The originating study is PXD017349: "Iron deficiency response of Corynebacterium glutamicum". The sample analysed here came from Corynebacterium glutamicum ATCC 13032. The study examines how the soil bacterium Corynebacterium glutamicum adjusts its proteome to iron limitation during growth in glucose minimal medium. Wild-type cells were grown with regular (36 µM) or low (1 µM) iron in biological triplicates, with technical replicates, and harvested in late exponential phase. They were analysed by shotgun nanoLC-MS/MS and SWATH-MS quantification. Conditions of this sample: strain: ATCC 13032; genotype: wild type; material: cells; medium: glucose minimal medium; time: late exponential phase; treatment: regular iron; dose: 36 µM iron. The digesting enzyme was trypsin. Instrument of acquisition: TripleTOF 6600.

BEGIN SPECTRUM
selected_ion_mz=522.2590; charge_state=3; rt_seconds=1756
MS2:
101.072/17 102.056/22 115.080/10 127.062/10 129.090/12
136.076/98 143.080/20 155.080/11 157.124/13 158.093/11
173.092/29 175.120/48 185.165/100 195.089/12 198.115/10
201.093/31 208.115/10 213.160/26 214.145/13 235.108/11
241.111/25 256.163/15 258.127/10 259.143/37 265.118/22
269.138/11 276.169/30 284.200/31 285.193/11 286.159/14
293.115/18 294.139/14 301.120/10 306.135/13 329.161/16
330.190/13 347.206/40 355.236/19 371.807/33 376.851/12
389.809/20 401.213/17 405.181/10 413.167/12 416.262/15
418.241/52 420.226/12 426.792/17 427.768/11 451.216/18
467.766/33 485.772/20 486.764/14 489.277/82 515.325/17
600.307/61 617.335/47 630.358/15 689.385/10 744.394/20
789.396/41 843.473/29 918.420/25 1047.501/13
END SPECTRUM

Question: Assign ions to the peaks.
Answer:
175.120 → y1
276.169 → y2
347.206 → y3
418.241 → y4
489.277 → y5
617.335 → y6
789.396 → y8
918.420 → y9
213.160 → b2
284.200 → b3
355.236 → b4
158.093 → y1-NH3
259.143 → y2-NH3
401.213 → y4-NH3
600.307 → y6-NH3
185.165 → a2
173.092 → internal AT
235.108 → internal AY
265.118 → internal YE-CO
293.115 → internal YE
101.072 → imm(Q)
102.056 → imm(E)
136.076 → imm(Y)

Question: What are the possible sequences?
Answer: VIAAYEEGDQAAATR
Confidence: secure, 99%